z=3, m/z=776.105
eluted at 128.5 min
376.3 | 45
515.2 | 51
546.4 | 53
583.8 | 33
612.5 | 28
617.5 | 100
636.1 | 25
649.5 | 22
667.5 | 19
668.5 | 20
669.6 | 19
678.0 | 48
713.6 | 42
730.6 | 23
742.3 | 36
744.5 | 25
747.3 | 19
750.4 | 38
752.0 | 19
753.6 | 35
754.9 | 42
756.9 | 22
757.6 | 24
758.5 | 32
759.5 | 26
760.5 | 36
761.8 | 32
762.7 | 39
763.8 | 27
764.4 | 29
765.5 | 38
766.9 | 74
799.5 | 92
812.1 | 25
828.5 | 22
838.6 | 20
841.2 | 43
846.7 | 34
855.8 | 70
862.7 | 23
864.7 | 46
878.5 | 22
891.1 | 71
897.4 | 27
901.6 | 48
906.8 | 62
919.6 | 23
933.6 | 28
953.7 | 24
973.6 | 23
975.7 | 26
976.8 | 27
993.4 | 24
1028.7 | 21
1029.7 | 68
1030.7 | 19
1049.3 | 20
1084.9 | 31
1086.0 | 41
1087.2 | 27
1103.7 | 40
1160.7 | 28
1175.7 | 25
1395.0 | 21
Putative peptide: [+229.1629]-IGDLQ[+0.9840]AFQGHGAGNLAGLK[+229.1629] (confidence 0.85) or [+229.1629]-IGDLQAFQ[+0.9840]GHGAGNLAGLK[+229.1629] (confidence 0.10)
Mods: a TMT 6/10/11-plex tag on the N-terminus, deamidation on Q5 and a TMT 6/10/11-plex tag on K19; Theoretical neutral mass: 2325.2847 Da; Share of listed intensity explained: 46%; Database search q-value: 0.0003; From protein: Amino acid transporter heavy chain SLC3A2 (SLC3A2, P08195)
Fragment matches for the first candidate: 376.3 y1 | 546.4 y3 | 617.5 y4 | 730.6 y5 | 901.6 y7 | 1029.7 y9 | 583.8 y10++ | 612.5 y11++ | 750.4 y13++ | 906.8 y16++ | 757.6 b5 | 828.5 b6 | 975.7 b7 | 1103.7 b8 | 1160.7 b9 | 649.5 b10++ | 678.0 b11++ | 713.6 b12++ | 742.3 b13++ | 855.8 b15++ | 891.1 b16++ | 919.6 b17++ | 515.2 y9++ or b3 | 1030.7 y9 isotope

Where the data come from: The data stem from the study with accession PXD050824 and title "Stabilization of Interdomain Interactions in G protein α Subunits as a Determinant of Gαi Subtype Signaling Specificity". The sample material stems from Homo sapiens. Cleaved with trypsin. The instrument in this experiment was Orbitrap Fusion; ions were fragmented by CID. Fragment m/z values are accurate only to about 0.5.